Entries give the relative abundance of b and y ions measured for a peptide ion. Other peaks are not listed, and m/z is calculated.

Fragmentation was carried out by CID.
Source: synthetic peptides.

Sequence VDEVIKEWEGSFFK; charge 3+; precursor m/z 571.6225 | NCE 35
215.103,12.00 b2
344.145,7.00 b3
441.250,1.00 y3
443.214,7.00 b4
450.716,3.00 y7++
500.261,6.00 b8++
515.237,1.00 y8++
528.282,2.00 y4
556.298,6.00 b5
564.782,3.00 b9++
579.285,7.00 y9++
585.303,16.00 y5
635.827,52.98 y10++
636.809,13.00 b11++
685.361,26.00 y11++
714.346,6.00 y6
749.882,100.00 y12++
807.396,35.01 y13++
813.435,3.00 b7
900.425,2.00 y7
999.515,1.00 b8
1029.468,2.00 y8

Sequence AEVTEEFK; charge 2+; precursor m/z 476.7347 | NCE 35
147.113,2.00 y1
201.087,41.99 b2
276.637,2.00 y4++
294.181,5.00 y2
300.155,11.00 b3
376.695,7.00 y6++
401.203,5.00 b4
423.224,5.00 y3
441.216,7.00 y7++
530.246,2.00 b5
552.266,9.00 y4
653.314,49.00 y5
659.288,4.00 b6
752.383,100.00 y6
806.357,4.00 b7
881.425,1.00 y7

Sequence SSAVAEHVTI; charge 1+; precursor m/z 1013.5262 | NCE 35
469.277,5.00 y4
598.320,2.00 y5
669.357,4.00 y6
682.315,26.00 b7
768.425,2.00 y7
781.384,100.00 b8
839.462,1.00 y8
882.432,28.00 b9

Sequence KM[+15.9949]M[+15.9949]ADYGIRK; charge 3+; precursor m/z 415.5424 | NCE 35
147.113,2.00 y1
237.163,3.00 y4++
303.214,3.00 y2
305.122,2.00 b5++
318.695,100.00 y5++
376.208,2.00 y6++
386.654,4.00 b6++
471.707,1.00 b8++
473.319,15.00 y4
485.245,4.00 y8++
494.210,3.00 b4
549.757,8.00 b9++
558.762,18.01 y9++
609.237,27.00 b5
636.383,4.00 y5

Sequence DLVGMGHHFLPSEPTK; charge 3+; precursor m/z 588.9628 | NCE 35
229.118,13.00 b2
328.187,4.00 b3
329.674,3.00 y6++
345.213,3.00 y3
385.208,1.00 b4
497.732,9.00 b9++
516.249,2.00 b5
528.280,2.00 y9++
554.274,14.00 b10++
561.288,2.00 y5
625.320,11.00 y11++
658.341,22.00 y6
690.840,8.00 y12++
710.329,6.00 b7
719.351,100.00 y13++
768.885,83.01 y14++
771.425,4.00 y7
809.888,1.00 b15++
847.388,2.00 b8
918.493,1.00 y8
1107.540,2.00 b10

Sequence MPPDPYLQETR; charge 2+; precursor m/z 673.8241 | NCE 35
229.101,6.00 b2
276.167,4.00 y2
326.153,2.00 b3
405.209,1.00 y3
441.180,21.00 b4
453.738,9.00 y7++
533.268,4.00 y4
559.777,24.00 y9++
608.304,100.00 y10++
646.352,4.00 y5
809.415,1.00 y6
814.380,2.00 b7
906.468,60.01 y7
942.439,1.00 b8
1021.495,4.00 y8
1071.482,4.00 b9
1118.548,62.01 y9
1215.600,4.00 y10

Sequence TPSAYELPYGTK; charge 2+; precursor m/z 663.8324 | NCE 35
199.108,8.00 b2
248.160,3.00 y2
286.140,4.00 b3
305.182,9.00 y3
339.695,14.00 y6++
357.177,12.00 b4
404.216,1.00 y7++
468.245,8.00 y4
485.748,11.00 y8++
520.240,12.00 b5
521.266,4.00 y9++
564.782,8.00 y10++
565.298,100.00 y5
613.309,85.99 y11++
649.283,18.99 b6
678.382,47.00 y6
762.367,24.00 b7
807.425,60.01 y7
859.420,3.00 b8
970.488,87.99 y8
1022.483,5.00 b9
1041.525,25.00 y9
1079.504,3.00 b10
1128.557,39.99 y10
1180.552,6.00 b11

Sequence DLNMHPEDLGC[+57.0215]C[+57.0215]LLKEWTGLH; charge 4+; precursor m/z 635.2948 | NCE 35
229.118,2.00 b2
492.269,1.00 y8++
529.599,2.00 y13+++
533.237,2.00 b9++
561.748,1.00 b10++
599.609,1.00 b15+++
611.261,3.00 b5
613.309,3.00 y5
643.306,4.00 y16+++
688.992,6.00 y17+++
704.650,2.00 b17+++
708.313,2.00 b6
732.673,10.00 y18+++
737.352,9.00 y12++
738.332,4.00 b18+++
742.352,1.00 y6
770.687,100.00 y19+++
793.895,3.00 y13++
795.034,1.00 b20+++
808.382,6.00 y20+++
851.408,3.00 y14++
964.456,6.00 y16++

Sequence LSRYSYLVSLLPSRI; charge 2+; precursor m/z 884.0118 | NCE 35
472.288,5.00 y4
580.856,1.00 y10++
585.372,3.00 y5
607.320,2.00 b5
624.372,4.00 y11++
698.456,1.00 y6
740.414,3.00 b13++
770.383,5.00 b6
783.954,3.00 y13++
785.488,5.00 y7
818.464,17.00 b14++
827.470,100.00 y14++
982.536,3.00 b8
997.640,2.00 y9
1160.704,2.00 y10
1182.652,3.00 b10
1247.736,3.00 y11
1295.736,11.00 b11
1410.799,5.00 y12

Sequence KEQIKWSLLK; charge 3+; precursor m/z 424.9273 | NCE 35
147.113,28.00 y1
260.197,8.00 y2
323.700,28.00 y5++
373.281,8.00 y3
387.747,12.00 y6++
407.235,12.00 b6++
444.289,4.00 y7++
460.313,43.99 y4
499.287,60.01 b4
507.293,8.00 b8++
508.319,12.00 y8++
563.835,100.00 b9++
572.840,79.98 y9++
627.382,16.00 b5
646.392,91.99 y5
774.487,8.00 y6